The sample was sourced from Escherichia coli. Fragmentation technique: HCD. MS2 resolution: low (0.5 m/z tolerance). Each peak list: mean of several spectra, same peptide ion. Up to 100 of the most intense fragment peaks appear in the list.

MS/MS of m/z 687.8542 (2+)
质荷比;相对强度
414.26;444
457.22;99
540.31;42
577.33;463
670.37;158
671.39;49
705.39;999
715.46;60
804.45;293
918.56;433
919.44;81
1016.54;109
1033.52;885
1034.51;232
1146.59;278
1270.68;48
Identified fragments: 414.26 (y4); 577.33 (y5 +Y); 705.39 (y6 +Q); 804.45 (y7 +V); 918.56 (y8 +N); 1033.52 (y9 +D); 1146.59 (y10 +L); 457.22 (b4); 670.37 (b6 +NV); 1016.54 (y9-NH3); 671.39 (b6 iso1); 919.44 (y8 iso1); 1034.51 (y9 iso1)
Candidate: DLLDNVQYAPAR
Conf.: confident
Mods: none | Monoisotopic mass: 1373.6939 Da | Protein: DNA polymerase III subunit tau (dnaX, P06710) | Residues: 106-117 | Organism: Escherichia coli | Residues whose order the peaks leave open: D1-L2, A9-R12